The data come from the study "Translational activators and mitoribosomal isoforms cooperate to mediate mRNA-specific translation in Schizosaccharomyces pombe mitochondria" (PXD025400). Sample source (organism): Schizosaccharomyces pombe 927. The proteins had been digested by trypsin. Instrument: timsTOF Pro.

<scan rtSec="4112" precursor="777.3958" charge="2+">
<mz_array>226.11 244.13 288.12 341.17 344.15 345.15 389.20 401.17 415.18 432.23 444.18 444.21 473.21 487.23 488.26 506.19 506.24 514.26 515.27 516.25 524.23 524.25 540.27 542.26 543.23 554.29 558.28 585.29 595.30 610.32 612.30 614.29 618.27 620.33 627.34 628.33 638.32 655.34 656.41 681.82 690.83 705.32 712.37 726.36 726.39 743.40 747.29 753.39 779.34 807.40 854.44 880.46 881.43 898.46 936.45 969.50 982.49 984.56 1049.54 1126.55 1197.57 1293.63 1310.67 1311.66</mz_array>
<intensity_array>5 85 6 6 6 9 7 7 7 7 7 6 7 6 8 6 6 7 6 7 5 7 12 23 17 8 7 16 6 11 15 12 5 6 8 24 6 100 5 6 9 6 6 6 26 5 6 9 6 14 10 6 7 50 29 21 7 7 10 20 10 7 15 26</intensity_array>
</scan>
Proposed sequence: GAN(deam)EVIAPGATSGALPQ (90%)
Molecular formula: C66H108N18O25 | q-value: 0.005 | Neutral mass: 1552.777 Da | Order not shown by the fragments: G1-I6, G9-A10, S12-G13, P16-Q17
Fragment annotation:
| m/z | ion |
|---|---|
| 244.13 | y2+ |
| 344.15 | int(N(deam)EV) |
| 415.18 | int(AN(deam)EV) |
| 554.29 | y6-H2O+ |
| 585.29 | b6+ |
| 638.32 | b7-H2O+ |
| 655.34 | y7-H2O+ |
| 726.39 | y8-H2O+ |
| 753.39 | b8+ |
| 880.46 | y10-H2O+ |
| 881.43 | b10+ |
| 898.46 | y10+ |
| 969.50 | y11+ |
| 982.49 | b11+ |
| 1126.55 | b13+ |
| 1197.57 | b14+ |
| 1293.63 | b15-NH3+ |
| 1310.67 | b15+ |